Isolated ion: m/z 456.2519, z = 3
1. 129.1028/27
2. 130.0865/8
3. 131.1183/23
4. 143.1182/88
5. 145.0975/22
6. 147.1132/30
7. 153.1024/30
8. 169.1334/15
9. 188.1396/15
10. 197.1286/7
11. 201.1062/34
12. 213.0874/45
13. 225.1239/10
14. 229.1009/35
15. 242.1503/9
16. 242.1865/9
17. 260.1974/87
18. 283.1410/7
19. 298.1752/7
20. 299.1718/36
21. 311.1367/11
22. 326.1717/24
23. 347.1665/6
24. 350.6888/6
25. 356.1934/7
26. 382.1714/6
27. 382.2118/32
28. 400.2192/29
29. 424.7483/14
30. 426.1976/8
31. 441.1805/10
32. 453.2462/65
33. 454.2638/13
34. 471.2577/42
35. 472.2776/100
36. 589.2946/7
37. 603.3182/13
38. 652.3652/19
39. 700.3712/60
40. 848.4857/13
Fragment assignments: 472.28 y4, 143.12 a1, 260.20 y2, 453.25 b4-18, 700.37 y6, 213.09 internal PD, 471.26 b4, 299.17 b2, 229.10 internal PM, 201.11 internal PM-28, 382.21 b3-18, 147.11 y1, 400.22 b3, 129.10 y1-18, 326.17 internal PDL, 169.13 internal PV-28, 603.32 y5, 454.26 y4-18, 441.18 internal PMPD, 242.19 y2-18, 130.09 y1-17, 197.13 internal PV, 350.69 y6^2
Candidate: (+57.02)-LQTAPVPMPDLK
Confidence: leaning, 75%
Lower-ranked matches: -
Neutral mass: 1365.734 Da

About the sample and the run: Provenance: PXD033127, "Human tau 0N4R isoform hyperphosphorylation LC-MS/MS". The specimen is from Homo sapiens. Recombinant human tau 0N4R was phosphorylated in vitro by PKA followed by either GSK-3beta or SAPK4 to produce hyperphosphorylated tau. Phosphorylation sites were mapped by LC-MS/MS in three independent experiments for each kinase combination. The protease here was trypsin. For these measurements the instrument was Q Exactive.